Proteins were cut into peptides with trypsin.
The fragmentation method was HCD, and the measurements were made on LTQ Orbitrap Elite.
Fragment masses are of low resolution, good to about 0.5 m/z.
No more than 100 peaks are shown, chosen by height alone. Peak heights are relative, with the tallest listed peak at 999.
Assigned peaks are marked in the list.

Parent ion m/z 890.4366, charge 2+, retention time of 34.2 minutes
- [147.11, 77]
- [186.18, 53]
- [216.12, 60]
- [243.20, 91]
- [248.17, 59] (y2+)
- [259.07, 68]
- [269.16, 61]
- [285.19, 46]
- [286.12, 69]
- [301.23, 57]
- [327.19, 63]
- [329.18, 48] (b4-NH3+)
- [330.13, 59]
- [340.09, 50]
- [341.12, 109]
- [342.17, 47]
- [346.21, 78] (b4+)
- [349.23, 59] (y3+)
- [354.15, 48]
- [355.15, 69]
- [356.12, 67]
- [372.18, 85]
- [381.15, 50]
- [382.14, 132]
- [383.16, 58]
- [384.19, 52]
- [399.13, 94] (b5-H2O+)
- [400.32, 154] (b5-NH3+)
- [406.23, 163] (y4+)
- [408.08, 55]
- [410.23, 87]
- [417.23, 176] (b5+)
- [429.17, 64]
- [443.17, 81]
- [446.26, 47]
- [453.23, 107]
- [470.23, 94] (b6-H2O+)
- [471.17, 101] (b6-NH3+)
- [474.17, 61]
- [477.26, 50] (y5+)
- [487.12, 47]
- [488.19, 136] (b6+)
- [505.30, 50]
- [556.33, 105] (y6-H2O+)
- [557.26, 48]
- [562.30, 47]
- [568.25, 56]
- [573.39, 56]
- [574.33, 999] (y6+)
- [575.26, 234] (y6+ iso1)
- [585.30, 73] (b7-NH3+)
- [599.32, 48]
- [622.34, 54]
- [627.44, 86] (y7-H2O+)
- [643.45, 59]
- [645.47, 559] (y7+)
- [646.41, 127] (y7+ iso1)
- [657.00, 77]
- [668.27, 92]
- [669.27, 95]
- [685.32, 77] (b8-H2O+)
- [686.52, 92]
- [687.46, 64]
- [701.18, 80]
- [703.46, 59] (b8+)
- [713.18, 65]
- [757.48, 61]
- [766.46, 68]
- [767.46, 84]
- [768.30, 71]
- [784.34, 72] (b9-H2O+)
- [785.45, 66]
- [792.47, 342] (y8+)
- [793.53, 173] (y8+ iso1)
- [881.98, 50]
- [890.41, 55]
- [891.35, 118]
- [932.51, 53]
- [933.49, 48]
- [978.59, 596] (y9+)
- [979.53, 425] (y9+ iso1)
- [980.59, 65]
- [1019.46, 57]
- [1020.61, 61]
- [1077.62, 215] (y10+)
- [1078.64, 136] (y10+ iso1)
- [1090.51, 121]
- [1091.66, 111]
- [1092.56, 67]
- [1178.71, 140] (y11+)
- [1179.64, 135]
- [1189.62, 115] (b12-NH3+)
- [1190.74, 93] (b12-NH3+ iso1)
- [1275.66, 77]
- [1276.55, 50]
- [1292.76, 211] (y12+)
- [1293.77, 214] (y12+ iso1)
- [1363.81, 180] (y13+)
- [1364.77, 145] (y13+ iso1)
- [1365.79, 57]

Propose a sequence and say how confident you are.
  SSGNAANTVWFAPAGTTK - 0.99

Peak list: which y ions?
y2, y3, y4, y5, y6, y7, y8, y9, y10, y11, y12 and y13.